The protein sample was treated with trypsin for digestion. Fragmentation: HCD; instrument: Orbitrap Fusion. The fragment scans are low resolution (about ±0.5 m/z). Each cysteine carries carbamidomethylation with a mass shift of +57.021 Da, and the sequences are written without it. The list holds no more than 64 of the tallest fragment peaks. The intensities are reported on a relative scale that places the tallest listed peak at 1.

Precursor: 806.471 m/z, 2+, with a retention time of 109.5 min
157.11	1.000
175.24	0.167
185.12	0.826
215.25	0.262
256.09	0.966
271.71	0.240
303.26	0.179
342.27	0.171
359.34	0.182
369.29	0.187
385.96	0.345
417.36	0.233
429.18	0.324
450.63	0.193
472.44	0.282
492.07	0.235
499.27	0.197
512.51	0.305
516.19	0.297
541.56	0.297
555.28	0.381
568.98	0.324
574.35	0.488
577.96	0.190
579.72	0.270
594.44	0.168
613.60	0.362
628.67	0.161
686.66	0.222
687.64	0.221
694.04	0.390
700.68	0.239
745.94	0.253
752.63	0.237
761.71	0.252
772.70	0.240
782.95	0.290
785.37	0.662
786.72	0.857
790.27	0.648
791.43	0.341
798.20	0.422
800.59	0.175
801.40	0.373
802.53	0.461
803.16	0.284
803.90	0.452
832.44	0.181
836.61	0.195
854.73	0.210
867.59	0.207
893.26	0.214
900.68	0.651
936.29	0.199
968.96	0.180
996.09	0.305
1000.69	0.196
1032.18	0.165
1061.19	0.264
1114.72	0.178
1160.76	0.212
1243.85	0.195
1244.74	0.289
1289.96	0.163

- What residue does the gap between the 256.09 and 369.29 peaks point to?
  Difference 113.20, in line with leucine or isoleucine (L/I) (residue mass 113.08).

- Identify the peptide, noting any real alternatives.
  AIALEDVVDTLLLAR
Estimated confidence: 0.99
Competing matches: none

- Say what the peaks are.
  157.11: a2 or y1-18, 175.24: y1, 185.12: b2, 256.09: b3, 342.27: y3-17, 359.34: y3, 369.29: b4, 472.44: y4, 686.66: y6, 801.40: y7, 900.68: y8, 1114.72: y10, 1243.85: y11

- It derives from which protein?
  DNA polymerase III subunit epsilon (dnaQ, A0A1S1P287), residues 113 to 127.